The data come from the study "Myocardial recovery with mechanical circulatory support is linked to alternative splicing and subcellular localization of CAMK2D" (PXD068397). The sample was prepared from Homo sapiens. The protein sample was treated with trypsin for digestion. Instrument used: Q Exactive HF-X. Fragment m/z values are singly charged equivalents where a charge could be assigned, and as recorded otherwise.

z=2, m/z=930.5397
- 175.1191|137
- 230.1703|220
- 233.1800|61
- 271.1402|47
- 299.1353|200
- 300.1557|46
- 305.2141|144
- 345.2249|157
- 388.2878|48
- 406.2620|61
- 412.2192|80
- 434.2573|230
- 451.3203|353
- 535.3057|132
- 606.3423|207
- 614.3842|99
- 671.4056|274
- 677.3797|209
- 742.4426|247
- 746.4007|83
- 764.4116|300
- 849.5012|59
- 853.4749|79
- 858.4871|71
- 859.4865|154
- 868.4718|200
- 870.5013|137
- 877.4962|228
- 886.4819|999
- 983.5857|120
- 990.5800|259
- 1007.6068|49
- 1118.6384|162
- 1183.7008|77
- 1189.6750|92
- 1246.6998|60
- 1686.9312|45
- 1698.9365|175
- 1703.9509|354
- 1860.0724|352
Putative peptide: [+304.2071]-ETAASLLQAGYK[+304.2071], probability 99%
Modified residues: a TMTpro tag on the N-terminus and a TMTpro tag on K12 | Chemical formula: C71[13C]14H140N16[15N]4O25 | Intensity explained: 59% | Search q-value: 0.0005 | Protein: Prothrombin (F2, P00734) | Position in protein: 487-498 | Protein's organism: Homo sapiens | Observed mass: 1859.065 Da | Order not fixed by the main ion series: none
Ions assigned: y(1)+ at 451.3203 | y(2)+ at 614.3842 | y(3)+ at 671.4056 | y(4)+ at 742.4426 | y(5)+ at 870.5013 | y(6)+ at 983.5857 | y(8)+ at 1183.7008 | b(1)+ at 434.2573 | b(2)+ at 535.3057 | b(3)+ at 606.3423 | b(4)+ at 677.3797 | b(5)+ at 764.4116 | b(6)+ at 877.4962 | b(7)+ at 990.5800 | b(8)+ at 1118.6384 | b(9)+ at 1189.6750 | b(10)+ at 1246.6998 | y(5)-NH3+ at 853.4749 | b(5)-H2O+ at 746.4007 | b(6)-H2O+ at 859.4865 | a(1)+ at 406.2620 | a(6)+ at 849.5012 | p+ at 1860.0724 | intact tag at 305.2141